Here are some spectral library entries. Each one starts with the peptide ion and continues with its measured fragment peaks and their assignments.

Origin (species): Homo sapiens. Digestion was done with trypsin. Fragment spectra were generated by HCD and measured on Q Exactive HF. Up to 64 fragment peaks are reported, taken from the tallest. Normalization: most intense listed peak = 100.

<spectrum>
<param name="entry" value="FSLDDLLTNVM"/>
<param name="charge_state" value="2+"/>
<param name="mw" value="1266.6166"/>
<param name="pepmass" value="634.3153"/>
<mz_values>102.068 104.053 120.081 124.081 132.102 133.032 133.086 136.076 150.058 162.091 169.097 173.128 177.112 186.124 197.129 198.087 201.123 207.113 214.119 215.139 216.098 217.097 227.176 229.118 233.165 235.108 249.127 261.160 270.145 298.139 311.171 315.166 316.150 329.182 330.181 342.202 344.145 348.192 353.182 403.197 411.224 413.167 428.251 429.232 431.177 444.228 445.208 457.229 463.219 498.256 516.271 526.252 532.240 540.266 544.262 560.235 578.246 639.335 645.326 646.309 663.333 673.319 691.331 774.370</mz_values>
<intensity_values>6.6 28.4 77.2 6.0 6.0 39.0 21.3 5.3 100.0 7.3 9.9 7.1 8.5 31.7 9.2 8.7 27.5 27.4 17.2 44.1 56.8 12.7 6.7 15.1 5.8 21.4 29.9 9.0 17.6 6.8 5.5 13.5 10.6 6.9 10.9 8.5 33.8 5.2 8.6 5.7 5.4 23.5 6.2 4.9 16.3 6.2 5.3 13.0 13.2 6.9 5.3 25.2 6.4 6.3 11.1 14.6 15.5 9.0 7.5 9.7 7.2 14.9 18.5 7.4</intensity_values>
<label>"" "imm. M" "imm. F" "" "" "" "" "" "y1" "" "" "" "" "" "" "" "" "a2" "" "" "" "b2-H2O" "" "" "" "b2" "y2" "" "" "internal SLD-H2O" "internal LTN-H2O" "internal TNV" "internal SLD" "internal LTN" "b3-H2O" "internal DLL" "internal LDD" "b3" "" "" "" "" "internal LTNV" "" "internal SLDD" "" "b4-H2O" "internal LDDL" "b4" "" "" "" "" "" "" "b5-H2O" "b5" "" "" "" "a6" "b6-H2O" "b6" ""</label>
</spectrum>
P(correct): 0.99